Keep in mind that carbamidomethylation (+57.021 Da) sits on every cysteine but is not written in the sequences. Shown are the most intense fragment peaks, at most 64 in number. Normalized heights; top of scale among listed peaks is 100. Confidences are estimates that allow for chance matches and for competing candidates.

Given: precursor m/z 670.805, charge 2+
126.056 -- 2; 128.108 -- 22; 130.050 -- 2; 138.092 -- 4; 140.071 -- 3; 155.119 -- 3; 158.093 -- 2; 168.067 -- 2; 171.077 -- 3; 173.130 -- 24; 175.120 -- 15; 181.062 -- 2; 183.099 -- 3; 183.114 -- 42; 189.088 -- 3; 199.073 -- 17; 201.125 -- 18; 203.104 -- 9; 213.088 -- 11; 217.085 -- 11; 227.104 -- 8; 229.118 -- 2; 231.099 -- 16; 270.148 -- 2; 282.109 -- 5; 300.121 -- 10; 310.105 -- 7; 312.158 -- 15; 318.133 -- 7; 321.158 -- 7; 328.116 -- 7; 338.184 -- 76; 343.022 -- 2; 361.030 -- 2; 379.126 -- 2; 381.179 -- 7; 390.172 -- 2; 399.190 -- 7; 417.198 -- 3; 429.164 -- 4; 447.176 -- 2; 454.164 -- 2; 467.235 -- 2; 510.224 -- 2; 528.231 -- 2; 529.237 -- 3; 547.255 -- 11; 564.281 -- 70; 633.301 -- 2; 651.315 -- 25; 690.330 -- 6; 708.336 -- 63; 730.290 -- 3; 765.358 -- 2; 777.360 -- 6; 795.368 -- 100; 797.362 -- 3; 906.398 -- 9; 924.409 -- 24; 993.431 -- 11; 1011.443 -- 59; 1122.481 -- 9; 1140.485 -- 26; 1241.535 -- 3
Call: VTESESGSPEYR - 99%
Modified residues: none
Calculated monoisotopic mass: 1339.5892 Da
Explained intensity: 88%
Cleavages seen: 10 of 11
Identified fragments: 175.120 = y1 | 338.184 = y2 | 564.281 = y4 | 651.315 = y5 | 708.336 = y6 | 795.368 = y7 | 924.409 = y8 | 1011.443 = y9 | 1140.485 = y10 | 1241.535 = y11 | 201.125 = b2 | 417.198 = b4 | 158.093 = y1-NH3 | 321.158 = y2-NH3 | 547.255 = y4-NH3 | 633.301 = y5-H2O | 690.330 = y6-H2O | 777.360 = y7-H2O | 906.398 = y8-H2O | 993.431 = y9-H2O | 1122.481 = y10-H2O | 183.114 = b2-H2O | 312.158 = b3-H2O | 399.190 = b4-H2O | 528.231 = b5-H2O | 173.130 = a2 | 189.088 = ES-CO internal | 199.073 = ES-H2O internal | 203.104 = TE-CO internal | 213.088 = TE-H2O internal | 217.085 = ES internal | 227.104 = PE internal | 231.099 = TE internal | 300.121 = TES-H2O internal | 318.133 = TES internal | 447.176 = TESE internal

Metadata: In terms of species, the sample is from Homo sapiens. Which fragmentation method? HCD.